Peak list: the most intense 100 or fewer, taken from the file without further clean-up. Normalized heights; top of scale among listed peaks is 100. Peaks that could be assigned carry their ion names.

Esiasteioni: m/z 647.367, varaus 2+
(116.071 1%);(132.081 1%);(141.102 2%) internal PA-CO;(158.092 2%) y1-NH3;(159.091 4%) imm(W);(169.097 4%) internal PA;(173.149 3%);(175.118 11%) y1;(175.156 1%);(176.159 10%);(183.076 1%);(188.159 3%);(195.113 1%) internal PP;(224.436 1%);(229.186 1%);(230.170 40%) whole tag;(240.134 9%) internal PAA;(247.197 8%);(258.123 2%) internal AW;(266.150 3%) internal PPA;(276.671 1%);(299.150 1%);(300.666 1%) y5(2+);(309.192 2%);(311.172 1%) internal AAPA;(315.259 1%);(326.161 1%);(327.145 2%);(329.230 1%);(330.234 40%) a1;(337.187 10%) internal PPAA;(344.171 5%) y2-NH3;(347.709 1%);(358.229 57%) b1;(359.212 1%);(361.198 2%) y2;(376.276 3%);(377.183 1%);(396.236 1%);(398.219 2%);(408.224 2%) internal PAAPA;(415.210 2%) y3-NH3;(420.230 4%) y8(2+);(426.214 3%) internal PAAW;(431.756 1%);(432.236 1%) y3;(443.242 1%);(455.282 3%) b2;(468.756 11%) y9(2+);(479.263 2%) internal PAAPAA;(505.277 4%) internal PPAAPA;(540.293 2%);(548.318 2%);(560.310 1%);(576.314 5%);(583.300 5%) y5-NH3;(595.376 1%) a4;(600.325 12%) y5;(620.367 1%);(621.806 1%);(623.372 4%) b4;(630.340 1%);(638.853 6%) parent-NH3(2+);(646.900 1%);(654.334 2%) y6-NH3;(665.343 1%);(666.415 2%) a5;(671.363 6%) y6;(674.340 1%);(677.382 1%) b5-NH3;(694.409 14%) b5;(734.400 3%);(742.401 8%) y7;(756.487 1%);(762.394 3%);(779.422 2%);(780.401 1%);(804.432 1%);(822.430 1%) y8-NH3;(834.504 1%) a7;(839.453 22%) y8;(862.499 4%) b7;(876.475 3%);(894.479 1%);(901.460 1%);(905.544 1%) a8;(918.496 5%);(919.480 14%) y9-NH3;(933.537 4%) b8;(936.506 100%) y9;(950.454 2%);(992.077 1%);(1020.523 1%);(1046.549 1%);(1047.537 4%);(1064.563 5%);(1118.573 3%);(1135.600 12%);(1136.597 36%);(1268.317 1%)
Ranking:
  [TMT6plex]-QPPAAPAAWR [confident]
Modifications: a TMT 6/10/11-plex tag on the N-terminus | Chemical formula: C57[13C]4H93N16[15N]O14 | Monoisotopic mass: 1292.7192 Da | Cleavages seen: 8 of 9 | Taxon: Canis lupus | Measured neutral mass: 1292.719 Da | Residues whose order the peaks leave open: P6-A7

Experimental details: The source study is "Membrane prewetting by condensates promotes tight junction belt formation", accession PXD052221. Source organism: Canis lupus familiaris. Sample details: strain: MDCK-II. Digestion was done with trypsin. Mass spectrometer used: Orbitrap Fusion Lumos.